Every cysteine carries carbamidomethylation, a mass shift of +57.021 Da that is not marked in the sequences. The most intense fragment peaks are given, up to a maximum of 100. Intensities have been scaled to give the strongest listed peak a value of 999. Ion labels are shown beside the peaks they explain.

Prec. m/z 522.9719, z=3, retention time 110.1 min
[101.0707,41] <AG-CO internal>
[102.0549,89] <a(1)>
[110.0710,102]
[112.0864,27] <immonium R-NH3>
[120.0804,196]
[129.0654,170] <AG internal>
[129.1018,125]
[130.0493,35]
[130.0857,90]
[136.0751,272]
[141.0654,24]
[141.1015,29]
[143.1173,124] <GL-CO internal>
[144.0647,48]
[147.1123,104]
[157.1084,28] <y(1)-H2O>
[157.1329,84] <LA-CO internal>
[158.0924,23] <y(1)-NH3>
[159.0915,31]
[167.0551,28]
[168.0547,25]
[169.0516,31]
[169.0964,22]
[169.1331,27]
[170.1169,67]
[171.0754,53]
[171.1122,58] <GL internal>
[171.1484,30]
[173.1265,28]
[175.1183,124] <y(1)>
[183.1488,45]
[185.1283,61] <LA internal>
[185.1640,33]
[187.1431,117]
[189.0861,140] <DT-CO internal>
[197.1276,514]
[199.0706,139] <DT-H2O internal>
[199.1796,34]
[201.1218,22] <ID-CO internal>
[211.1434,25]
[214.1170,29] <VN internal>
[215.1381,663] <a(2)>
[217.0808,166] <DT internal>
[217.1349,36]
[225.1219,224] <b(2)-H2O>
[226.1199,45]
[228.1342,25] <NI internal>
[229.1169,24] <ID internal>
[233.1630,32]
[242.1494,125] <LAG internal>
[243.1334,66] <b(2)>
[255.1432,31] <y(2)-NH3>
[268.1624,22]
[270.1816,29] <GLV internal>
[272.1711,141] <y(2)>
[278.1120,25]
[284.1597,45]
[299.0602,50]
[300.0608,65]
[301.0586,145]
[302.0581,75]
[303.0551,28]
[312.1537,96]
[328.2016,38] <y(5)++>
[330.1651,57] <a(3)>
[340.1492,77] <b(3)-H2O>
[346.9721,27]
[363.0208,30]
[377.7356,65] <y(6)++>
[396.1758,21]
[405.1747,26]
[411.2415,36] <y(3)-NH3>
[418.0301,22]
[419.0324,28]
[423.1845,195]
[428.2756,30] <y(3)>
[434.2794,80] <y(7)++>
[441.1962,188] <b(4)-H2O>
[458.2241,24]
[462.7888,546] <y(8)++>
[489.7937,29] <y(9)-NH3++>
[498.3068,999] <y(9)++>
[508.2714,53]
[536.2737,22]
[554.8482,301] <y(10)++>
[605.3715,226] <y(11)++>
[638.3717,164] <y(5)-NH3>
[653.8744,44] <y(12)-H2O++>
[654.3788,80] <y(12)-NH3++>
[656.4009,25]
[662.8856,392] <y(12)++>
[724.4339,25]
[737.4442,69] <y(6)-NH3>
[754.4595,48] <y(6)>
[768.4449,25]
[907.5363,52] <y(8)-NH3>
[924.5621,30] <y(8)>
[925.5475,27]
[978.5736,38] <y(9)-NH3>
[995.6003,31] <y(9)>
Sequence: EIDTLAGLVNIRPR, probability 99%
Mods: none | Monoisotopic mass: 1565.8889 Da | Error: +3.1 ppm | Share of listed intensity explained: 65% | Bonds covered: 11 of 13 | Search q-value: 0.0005 | Observed mass: 1565.894 Da | Residues the ladder does not order: E1-I2, N10-I11

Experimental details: Digested with trypsin. How were the spectra acquired? On Q Exactive, using HCD.